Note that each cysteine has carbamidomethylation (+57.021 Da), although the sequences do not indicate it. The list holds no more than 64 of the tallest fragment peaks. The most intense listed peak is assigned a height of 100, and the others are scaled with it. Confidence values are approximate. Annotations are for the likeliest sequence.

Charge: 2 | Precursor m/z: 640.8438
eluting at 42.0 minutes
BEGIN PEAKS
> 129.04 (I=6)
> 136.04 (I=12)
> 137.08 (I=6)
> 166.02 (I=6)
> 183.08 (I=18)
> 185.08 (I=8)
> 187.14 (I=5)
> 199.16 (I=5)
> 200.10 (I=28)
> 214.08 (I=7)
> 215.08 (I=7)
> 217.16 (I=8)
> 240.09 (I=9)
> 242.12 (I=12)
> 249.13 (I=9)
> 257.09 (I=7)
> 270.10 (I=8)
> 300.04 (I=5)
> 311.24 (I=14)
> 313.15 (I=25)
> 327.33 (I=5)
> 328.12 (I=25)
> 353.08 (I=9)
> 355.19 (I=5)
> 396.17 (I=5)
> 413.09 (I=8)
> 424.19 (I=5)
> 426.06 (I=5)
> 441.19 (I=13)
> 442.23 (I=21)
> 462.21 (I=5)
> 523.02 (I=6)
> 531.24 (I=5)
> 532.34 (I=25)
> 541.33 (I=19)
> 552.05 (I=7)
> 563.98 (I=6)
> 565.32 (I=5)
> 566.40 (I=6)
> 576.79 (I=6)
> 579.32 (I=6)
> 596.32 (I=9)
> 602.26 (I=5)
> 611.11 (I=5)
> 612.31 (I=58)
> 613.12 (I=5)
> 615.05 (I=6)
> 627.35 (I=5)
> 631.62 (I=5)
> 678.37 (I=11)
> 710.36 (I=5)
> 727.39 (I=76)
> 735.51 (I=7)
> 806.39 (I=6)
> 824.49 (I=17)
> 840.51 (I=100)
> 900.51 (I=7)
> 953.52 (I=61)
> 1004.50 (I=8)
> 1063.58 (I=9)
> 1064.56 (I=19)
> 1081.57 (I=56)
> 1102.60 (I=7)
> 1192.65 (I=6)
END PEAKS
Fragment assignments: {"y1 +R(+10.01)": 185.08, "y2 +Q": 313.15, "y3 +E": 442.23, "y4 +V": 541.33, "y5 +A": 612.31, "y6 +D": 727.39, "y7 +L": 840.51, "y8 +L": 953.52, "y9 +Q": 1081.57, "b2 +AQ": 200.10, "b3 +Q": 328.12, "b4 +L": 441.19, "y6-17": 710.36, "y9-18": 1063.58, "y9-17": 1064.56, "y9-18^2+": 532.34, "y10-17": 1192.65, "y10-18^2+": 596.32, "b2-17": 183.08, "b3-17": 311.24, "y5 13C": 613.12}
Hits:
#1 AQQLLDAVEQR(+10.01) (confident, 99%)
Theoretical neutral mass: 1279.6760 Da
Share of listed intensity explained: 67%
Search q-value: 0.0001
From protein: Uncharacterized protein C1orf122 (C1orf122, Q6ZSJ8)
Location: 40-50
Precursor neutral mass: 1279.673 Da
Stretches of unproven order: A1-Q2

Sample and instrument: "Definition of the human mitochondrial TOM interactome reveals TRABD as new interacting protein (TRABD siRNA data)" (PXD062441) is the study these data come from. Derived from Homo sapiens. Recorded for this sample: strain: HEK293 Flp-In T-REx; material: whole cell lysate; medium: SILAC DMEM high glucose with 10% dialyzed FBS; time: 72 h after siRNA transfection; silac mix: TRABD siRNA versus non-targeting siRNA. Protein digestion was performed with trypsin. Tandem mass spectra were obtained on Orbitrap Ascend by means of HCD fragmentation. Expect fragment mass errors of up to 0.5 m/z.